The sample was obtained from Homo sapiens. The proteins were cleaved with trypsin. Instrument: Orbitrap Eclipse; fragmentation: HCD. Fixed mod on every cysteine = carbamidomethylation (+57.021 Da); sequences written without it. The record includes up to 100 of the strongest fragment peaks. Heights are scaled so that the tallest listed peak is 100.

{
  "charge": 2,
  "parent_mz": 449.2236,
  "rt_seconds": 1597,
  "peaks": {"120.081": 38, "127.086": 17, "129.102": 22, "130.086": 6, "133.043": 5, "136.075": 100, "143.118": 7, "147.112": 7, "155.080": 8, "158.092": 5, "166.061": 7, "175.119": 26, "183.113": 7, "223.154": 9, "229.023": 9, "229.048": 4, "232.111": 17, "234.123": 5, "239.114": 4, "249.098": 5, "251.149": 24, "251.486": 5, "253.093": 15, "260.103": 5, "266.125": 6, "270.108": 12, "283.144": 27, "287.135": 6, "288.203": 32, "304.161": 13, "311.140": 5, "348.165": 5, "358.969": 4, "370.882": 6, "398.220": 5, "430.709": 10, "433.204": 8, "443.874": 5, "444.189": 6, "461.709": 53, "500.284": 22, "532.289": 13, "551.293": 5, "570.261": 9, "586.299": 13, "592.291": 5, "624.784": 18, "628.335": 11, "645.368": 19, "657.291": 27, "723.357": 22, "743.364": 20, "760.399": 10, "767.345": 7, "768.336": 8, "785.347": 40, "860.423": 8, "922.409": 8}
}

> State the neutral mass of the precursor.
First m/z − 1.00728, then × 2: 896.433 Da.

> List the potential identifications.
- GPDQPDLR (very high, 99%)

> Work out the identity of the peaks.
a2+ 127.086
b2+ 155.080
y1-NH3+ 158.092
y1+ 175.119
b3+ 270.108
y2+ 288.203
y4+ 500.284
y5+ 628.335
y6+ 743.364
Probably co-isolated: YFLHQSHEER [z=3] - y2+ 304.161, b2+ 311.140, y3+ 433.204, y4+ 570.261, y5+ 657.291, y6+ 785.347, y7+ 922.409